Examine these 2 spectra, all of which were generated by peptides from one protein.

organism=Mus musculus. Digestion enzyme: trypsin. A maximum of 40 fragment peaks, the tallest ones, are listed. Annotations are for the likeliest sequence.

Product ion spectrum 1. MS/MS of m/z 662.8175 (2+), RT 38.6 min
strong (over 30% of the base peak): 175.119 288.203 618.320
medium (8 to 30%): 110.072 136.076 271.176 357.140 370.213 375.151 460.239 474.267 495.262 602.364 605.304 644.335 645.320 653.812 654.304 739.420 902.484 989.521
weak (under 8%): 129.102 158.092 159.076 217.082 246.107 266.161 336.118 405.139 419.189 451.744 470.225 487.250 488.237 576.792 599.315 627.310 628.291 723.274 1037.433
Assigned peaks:
* 175.119 = y1
* 288.203 = y2
* 474.267 = y4
* 602.364 = y5
* 739.420 = y6
* 370.213 = y6 2+
* 902.484 = y7
* 451.744 = y7 2+
* 989.521 = y8
* 495.262 = y8 2+
* 576.792 = y9 2+
* 605.304 = y10 2+
* 336.118 = b3
* 723.274 = b6
* 1037.433 = b9
* 158.092 = y1-NH3
* 271.176 = y2-NH3
* 405.139 = b4-H2O
* 653.812 = parent-H2O 2+
* 654.304 = parent-NH3 2+
* 266.161 = int(HK)
* 110.072 = Imm-H
* 136.076 = Imm-Y
Top candidate: N[Deamidated]GYSYHKGELR (confident)

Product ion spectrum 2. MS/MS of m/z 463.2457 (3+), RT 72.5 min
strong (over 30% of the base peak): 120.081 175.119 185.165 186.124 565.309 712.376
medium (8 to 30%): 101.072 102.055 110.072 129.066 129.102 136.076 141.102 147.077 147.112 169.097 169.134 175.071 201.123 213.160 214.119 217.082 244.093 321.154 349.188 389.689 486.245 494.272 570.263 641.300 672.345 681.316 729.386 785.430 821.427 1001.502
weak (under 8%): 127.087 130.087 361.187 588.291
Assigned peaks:
* 147.112 = y1
* 349.188 = y2
* 486.245 = y3
* 672.345 = y5
* 785.430 = y6
* 1001.502 = y8
* 588.291 = y10 2+
* 213.160 = b2
* 129.102 = y1-H2O
* 130.087 = y1-NH3
* 185.165 = a2
* 102.055 = Imm-E
* 110.072 = Imm-H
Top candidate: VLSSSEISVHW[Oxidation]K (fairly confident)

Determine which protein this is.
Contactin-1 (Cntn1, P12960).

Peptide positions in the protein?
NGYSYHKGELR (367-377), VLSSSEISVHWK (821-832).

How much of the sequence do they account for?
Coverage 2% (23/1020 residues).